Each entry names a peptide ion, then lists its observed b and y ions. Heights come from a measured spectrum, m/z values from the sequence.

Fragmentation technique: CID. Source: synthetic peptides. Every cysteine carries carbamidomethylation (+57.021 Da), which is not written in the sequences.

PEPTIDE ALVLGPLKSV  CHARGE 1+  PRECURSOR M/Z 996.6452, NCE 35
333.213	100	y3
397.281	30	b4
446.297	10	y4
454.302	60	b5
543.350	450	y5
551.355	220	b6
600.372	769	y6
664.439	450	b7
713.456	719	y7
792.534	330	b8
812.524	320	y8
879.566	999	b9
925.608	20	y9

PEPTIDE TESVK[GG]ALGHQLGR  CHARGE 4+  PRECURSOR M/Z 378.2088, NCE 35
204.119	10	y5(3+)
231.098	170	b2
232.140	30	y2
237.145	10	y4(2+)
260.821	30	y7(3+)
284.500	30	y8(3+)
305.675	50	y5(2+)
318.130	20	b3
330.172	180	b5(2+)
334.185	360	y6(2+)
345.224	60	y3
346.517	30	b9(3+)
365.690	400	b6(2+)
389.204	50	b10(3+)
390.727	290	y7(2+)
398.235	50	y10(3+)
417.198	70	b4
422.232	70	b7(2+)
426.246	999	y8(2+)
426.898	969	b11(3+)
470.260	20	y12(3+)
473.283	40	y4
547.315	80	y9(2+)
583.302	10	b10(2+)
659.336	10	b5
730.373	10	b6

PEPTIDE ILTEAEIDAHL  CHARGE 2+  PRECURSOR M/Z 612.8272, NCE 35
227.175	220	b2
269.161	50	y2
284.658	20	y5(2+)
328.223	90	b3
340.198	90	y3
449.219	10	y8(2+)
455.225	320	y4
457.266	110	b4
499.743	420	y9(2+)
528.303	170	b5
547.280	330	b10(2+)
556.285	220	y10(2+)
568.309	240	y5
657.345	130	b6
697.352	280	y6
768.389	290	y7
770.429	180	b7
885.456	80	b8
897.431	190	y8
956.494	30	b9
998.479	999	y9
1093.552	20	b10
1111.563	40	y10

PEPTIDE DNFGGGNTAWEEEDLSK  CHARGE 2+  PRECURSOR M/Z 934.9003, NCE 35
347.229	60	y3
377.146	70	b3
434.167	50	b4
462.256	120	y4
491.188	40	b5
518.235	30	y8(2+)
548.210	50	b6
591.298	130	y5
662.253	50	b7
718.320	30	y13(2+)
720.341	350	y6
746.831	90	y14(2+)
763.301	130	b8
820.365	659	y15(2+)
834.338	130	b9
849.384	639	y7
877.387	70	y16(2+)
1020.417	120	b10
1035.463	999	y8
1106.500	519	y9
1149.460	110	b11
1207.548	380	y10
1278.502	80	b12
1321.591	130	y11
1378.612	180	y12
1407.545	70	b13
1435.634	230	y13
1492.655	440	y14
1522.572	70	b14
1635.656	110	b15
1639.724	20	y15
1722.688	80	b16

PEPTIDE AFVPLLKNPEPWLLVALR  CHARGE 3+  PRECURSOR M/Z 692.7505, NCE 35
219.113	40	b2
288.203	10	y2
318.181	80	b3
359.240	20	y3
458.309	40	y4
484.308	340	y8(2+)
528.318	10	b5
555.321	110	b10(2+)
571.393	60	y5
597.356	30	y10(2+)
603.848	10	b11(2+)
641.402	30	b6
654.377	10	y11(2+)
684.477	50	y6
718.425	40	y12(2+)
753.429	50	b13(2+)
774.967	20	y13(2+)
809.971	50	b14(2+)
831.509	20	y14(2+)
859.506	30	b15(2+)
870.556	20	y7
880.035	999	y15(2+)
883.540	30	b8
895.024	20	b16(2+)
929.569	40	y16(2+)
951.566	20	b17(2+)
967.609	230	y8
1109.635	110	b10

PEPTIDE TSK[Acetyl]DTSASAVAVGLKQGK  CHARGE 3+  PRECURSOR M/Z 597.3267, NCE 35
189.087	40	b2
315.700	30	y6(2+)
332.193	20	y3
359.193	50	b3
365.235	20	y7(2+)
400.753	20	y8(2+)
410.688	10	b8(2+)
446.206	10	b9(2+)
450.287	20	y9(2+)
460.288	30	y4
474.219	60	b4
485.806	20	y10(2+)
495.741	70	b10(2+)
531.259	70	b11(2+)
564.840	90	y12(2+)
573.372	90	y5
575.267	70	b5
608.356	90	y13(2+)
609.304	50	b13(2+)
630.393	150	y6
658.880	330	y14(2+)
662.299	10	b6
716.394	999	y15(2+)
729.462	70	y7
733.336	10	b7
793.923	20	b16(2+)
800.499	60	y8
801.446	829	y16(2+)
822.434	30	b17(2+)
844.963	60	y17(2+)
891.405	20	b9
899.567	20	y9
1061.511	10	b11